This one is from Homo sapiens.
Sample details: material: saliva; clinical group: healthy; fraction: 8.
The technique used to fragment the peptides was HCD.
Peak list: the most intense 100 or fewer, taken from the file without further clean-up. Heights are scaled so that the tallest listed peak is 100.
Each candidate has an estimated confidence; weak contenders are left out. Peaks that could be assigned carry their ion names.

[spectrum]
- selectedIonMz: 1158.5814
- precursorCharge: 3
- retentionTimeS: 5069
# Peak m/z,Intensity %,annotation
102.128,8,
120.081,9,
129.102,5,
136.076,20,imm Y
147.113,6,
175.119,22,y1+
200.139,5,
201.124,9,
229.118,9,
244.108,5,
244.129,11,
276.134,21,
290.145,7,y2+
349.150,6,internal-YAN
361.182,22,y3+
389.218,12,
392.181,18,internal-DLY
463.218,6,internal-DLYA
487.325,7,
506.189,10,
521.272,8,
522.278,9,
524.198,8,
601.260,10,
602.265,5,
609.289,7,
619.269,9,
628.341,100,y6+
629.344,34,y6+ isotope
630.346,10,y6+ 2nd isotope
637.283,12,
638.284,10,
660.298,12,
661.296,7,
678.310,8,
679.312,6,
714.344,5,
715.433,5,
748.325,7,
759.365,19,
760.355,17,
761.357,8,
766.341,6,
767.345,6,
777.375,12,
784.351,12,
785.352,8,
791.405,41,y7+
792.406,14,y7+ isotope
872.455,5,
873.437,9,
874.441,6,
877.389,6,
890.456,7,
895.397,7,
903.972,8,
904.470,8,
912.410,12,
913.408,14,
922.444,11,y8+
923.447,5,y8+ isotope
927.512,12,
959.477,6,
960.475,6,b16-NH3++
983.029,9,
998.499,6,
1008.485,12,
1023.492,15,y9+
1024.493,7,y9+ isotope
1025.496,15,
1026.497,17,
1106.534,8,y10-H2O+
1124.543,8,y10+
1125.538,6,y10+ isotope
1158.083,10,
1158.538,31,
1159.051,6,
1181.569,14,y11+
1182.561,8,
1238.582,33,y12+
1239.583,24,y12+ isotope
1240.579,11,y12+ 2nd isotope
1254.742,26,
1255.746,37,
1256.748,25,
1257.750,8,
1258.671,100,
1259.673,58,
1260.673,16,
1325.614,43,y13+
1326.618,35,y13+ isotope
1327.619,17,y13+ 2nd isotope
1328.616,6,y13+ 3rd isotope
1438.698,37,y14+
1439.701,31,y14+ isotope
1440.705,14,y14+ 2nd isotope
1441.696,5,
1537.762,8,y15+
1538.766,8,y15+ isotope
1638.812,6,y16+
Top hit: IMKC[+57.0215]DVDIRKDLYANTVLSGGTTMYPGIADR (prob. 0.99)
Modifications: carbamidomethylation on C4 | Chemical formula: C149H245N41O48S3 | Calculated monoisotopic mass: 3472.7153 Da | Precursor mass error: +2.0 ppm | Cleavages seen: 14 of 30 | Measured neutral mass: 3472.722 Da